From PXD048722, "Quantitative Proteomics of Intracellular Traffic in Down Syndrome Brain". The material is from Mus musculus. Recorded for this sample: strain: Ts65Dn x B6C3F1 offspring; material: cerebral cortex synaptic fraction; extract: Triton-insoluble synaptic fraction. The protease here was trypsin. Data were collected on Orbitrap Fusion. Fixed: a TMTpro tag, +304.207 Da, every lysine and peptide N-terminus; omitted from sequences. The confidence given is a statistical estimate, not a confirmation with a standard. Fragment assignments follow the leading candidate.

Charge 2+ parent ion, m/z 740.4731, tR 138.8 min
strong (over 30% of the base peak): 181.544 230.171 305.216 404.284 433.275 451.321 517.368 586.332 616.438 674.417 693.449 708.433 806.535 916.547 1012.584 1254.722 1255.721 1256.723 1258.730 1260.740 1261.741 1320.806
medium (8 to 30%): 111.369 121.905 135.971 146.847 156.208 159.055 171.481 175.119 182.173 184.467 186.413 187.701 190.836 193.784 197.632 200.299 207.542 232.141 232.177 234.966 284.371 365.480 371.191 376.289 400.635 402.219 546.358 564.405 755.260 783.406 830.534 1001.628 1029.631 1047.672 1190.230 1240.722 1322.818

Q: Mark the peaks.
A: {"451.32": "y1 +K", "564.41": "y2 +L", "693.45": "y3 +E", "806.54": "y4 +L", "1047.67": "y6 +LQ", "433.28": "b1 +Q", "546.36": "b2 +L", "674.42": "b3 +Q", "916.55": "b5 +LE", "1029.63": "b6 +L", "1001.63": "a6", "371.19": "internal QLE", "305.22": "whole tag"}

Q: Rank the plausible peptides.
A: QLQLELK [almost certain]

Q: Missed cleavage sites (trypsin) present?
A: No site was missed.

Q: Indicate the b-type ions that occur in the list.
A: b1, b2, b3, b5 and b6.

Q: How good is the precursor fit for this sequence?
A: Using the theoretical m/z of 740.4732, one obtains an error of -0.1 ppm.